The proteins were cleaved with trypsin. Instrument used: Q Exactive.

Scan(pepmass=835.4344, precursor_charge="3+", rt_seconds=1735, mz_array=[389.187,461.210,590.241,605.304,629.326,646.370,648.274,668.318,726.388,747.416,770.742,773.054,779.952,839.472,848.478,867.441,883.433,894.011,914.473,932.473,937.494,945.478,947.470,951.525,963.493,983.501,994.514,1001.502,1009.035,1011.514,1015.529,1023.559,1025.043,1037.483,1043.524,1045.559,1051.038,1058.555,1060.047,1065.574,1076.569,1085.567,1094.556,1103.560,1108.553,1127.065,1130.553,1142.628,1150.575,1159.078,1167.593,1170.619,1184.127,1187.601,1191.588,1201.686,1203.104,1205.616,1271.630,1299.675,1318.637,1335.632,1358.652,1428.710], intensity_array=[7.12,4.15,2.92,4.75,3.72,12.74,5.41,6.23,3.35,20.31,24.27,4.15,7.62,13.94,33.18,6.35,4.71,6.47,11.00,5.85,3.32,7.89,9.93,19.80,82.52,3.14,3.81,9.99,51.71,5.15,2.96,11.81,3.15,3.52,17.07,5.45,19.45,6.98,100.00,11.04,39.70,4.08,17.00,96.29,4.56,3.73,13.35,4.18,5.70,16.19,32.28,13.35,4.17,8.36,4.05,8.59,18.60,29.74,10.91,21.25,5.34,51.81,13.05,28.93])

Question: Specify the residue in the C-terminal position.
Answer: Residue: arginine (R).

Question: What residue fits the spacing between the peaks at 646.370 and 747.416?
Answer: Taking the difference yields 101.046, in agreement with threonine (T), residue mass 101.048.

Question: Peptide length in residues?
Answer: 22 residues long.

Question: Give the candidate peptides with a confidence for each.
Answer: VAQSPSRLPSFEELDTTNMLLR 99%

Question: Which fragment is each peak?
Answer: 590.241: int PSFEE; 646.370: y5; 726.388: b7; 747.416: y6; 839.472: b8; 945.478: y8-H2O; 963.493: y8; 1011.514: y17(2+); 1023.559: b10; 1051.038: y18-H2O(2+); 1058.555: y9-H2O; 1060.047: y18(2+); 1076.569: y9; 1094.556: y19-H2O(2+); 1103.560: y19(2+); 1142.628: a11; 1159.078: y20-NH3(2+); 1167.593: y20(2+); 1170.619: b11; 1187.601: y10-H2O; 1203.104: y21(2+); 1205.616: y10; 1299.675: b12; 1428.710: b13

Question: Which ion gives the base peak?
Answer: The peak at m/z 1060.047 is assigned to y18(2+), which represents the last 18 residues (PSRLPSFEELDTTNMLLR), charge 2+.

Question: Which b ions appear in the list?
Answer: b7, b8, b10, b11, b12 and b13.

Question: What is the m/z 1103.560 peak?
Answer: The peak at m/z 1103.560 is assigned to y19(2+), which represents the last 19 residues (SPSRLPSFEELDTTNMLLR), charge 2+.

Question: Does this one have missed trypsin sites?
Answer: n = 1; after R7.